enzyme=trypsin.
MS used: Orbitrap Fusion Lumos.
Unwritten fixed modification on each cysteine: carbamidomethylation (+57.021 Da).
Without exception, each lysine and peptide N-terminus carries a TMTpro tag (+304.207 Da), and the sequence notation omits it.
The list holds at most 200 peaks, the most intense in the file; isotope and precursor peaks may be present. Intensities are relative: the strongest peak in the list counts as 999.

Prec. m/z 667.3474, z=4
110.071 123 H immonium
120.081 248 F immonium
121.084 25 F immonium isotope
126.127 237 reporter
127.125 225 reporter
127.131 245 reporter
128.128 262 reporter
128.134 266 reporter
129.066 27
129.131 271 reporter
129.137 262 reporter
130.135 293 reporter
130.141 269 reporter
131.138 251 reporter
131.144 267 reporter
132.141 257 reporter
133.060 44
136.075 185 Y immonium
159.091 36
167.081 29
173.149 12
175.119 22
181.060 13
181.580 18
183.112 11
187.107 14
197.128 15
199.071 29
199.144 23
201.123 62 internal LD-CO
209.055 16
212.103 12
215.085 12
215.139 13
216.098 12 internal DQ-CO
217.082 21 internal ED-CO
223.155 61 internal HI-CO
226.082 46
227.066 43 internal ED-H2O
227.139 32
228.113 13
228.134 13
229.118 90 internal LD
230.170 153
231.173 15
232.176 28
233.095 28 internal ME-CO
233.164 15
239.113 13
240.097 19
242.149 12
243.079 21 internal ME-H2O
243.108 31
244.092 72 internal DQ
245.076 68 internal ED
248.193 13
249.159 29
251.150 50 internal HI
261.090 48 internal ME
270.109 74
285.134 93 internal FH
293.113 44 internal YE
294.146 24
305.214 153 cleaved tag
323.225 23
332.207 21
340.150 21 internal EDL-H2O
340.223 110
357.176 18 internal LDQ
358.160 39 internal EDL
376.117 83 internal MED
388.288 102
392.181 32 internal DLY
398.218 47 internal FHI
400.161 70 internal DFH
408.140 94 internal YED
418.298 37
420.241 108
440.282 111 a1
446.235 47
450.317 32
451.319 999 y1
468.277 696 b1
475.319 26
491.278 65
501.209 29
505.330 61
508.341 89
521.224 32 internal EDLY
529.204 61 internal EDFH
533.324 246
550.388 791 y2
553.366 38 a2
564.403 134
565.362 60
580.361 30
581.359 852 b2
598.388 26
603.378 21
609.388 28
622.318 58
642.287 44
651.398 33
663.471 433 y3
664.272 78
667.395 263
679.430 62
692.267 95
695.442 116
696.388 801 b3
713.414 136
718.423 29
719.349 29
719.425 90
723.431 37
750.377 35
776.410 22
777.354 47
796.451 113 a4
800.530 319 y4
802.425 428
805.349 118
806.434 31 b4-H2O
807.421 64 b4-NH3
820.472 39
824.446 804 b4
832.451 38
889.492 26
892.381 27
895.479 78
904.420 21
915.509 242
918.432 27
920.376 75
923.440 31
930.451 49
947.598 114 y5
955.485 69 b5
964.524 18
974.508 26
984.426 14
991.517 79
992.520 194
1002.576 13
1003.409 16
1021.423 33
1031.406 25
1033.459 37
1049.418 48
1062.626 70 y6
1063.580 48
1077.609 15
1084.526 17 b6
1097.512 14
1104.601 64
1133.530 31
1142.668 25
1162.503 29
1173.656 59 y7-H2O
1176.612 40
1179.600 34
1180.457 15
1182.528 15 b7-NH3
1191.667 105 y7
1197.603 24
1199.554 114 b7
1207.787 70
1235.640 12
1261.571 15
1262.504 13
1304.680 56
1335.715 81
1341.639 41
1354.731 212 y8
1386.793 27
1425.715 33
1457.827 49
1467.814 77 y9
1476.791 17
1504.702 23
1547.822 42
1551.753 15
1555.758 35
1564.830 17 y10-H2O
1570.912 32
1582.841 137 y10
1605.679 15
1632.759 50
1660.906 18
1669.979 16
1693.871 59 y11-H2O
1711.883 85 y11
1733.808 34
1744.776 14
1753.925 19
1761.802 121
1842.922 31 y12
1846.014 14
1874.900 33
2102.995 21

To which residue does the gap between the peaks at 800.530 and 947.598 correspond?
The gap comes to 147.068. The residue that fits is phenylalanine (F), residue mass 147.068.

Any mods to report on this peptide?
None to report.

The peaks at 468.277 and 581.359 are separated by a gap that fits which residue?
Difference 113.082, in line with leucine or isoleucine (L/I) (residue mass 113.084).

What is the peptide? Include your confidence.
YLDQMEDLYEDFHIVK (near certain, 99%)
Apparently also in the isolation window: DLPGDLFNQLMK, 3+, precursor 667.04. Ions: b2 533.32, y3 695.44, b5 802.43, b6 915.51, b8 1176.61, b9 1304.68